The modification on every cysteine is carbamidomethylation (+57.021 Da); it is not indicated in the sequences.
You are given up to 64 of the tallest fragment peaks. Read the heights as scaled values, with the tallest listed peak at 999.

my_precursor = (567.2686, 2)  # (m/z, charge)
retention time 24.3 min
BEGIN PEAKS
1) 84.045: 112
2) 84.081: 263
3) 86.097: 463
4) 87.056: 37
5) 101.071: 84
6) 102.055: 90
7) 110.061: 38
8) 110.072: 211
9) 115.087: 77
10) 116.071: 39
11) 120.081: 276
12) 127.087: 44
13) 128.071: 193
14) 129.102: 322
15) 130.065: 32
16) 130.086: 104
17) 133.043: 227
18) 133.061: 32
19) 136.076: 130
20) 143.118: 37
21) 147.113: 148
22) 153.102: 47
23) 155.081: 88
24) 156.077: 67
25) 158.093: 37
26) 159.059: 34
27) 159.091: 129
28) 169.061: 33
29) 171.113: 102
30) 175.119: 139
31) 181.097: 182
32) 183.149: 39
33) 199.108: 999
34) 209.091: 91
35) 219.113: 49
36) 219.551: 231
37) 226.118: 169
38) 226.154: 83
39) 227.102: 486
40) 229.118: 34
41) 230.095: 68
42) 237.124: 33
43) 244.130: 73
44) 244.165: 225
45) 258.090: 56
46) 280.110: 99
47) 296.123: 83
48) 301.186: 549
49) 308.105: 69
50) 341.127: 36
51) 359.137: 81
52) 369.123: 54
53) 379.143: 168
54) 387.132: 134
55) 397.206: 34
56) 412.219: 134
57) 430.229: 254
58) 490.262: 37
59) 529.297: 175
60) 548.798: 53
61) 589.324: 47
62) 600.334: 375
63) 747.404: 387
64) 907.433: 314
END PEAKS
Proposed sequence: [Delta:H(2)C(2)]-EACFAVEGPK
How sure: 0.85
Not ruled out: another sequence or form (0.15)
Theoretical neutral mass: 1132.5223 Da
Error: +0.3 ppm
Explained intensity: 71%
Protein match: Albumin (ALB, P02769)
Fragment assignments: y1 at 147.11 | y2 at 244.17 | y3 at 301.19 | y4 at 430.23 | y5 at 529.30 | y6 at 600.33 | y7 at 747.40 | y8 at 907.43 | b2 at 227.10 | b3 at 387.13 | y1-18 at 129.10 | y1-17 at 130.09 | y2-18 at 226.15 | y4-18 at 412.22 | b2-18 at 209.09 | b3-18 at 369.12 | a1 at 128.07 | a2 at 199.11 | a3 at 359.14 | int(GP-28) at 127.09 | int(AV-28) at 143.12 | int(GP) at 155.08 | int(AV) at 171.11 | int(FA) at 219.11 | int(VE) at 229.12 | int(CF-28) at 280.11 | int(CF) at 308.11 | int(ACF) at 379.14 | imm E-18 at 84.05 | imm K-17 at 84.08 | imm E at 102.06 | imm F at 120.08 | imm C(cam) at 133.04

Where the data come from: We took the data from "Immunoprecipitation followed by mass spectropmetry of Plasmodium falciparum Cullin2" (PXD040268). This sample is of Plasmodium falciparum 3D7 origin. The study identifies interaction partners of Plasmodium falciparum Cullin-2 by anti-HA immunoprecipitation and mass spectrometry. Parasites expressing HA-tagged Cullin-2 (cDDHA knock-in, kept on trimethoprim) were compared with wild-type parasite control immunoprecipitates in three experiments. Protease: trypsin. Recorded with HCD fragmentation (instrument: Q Exactive HF).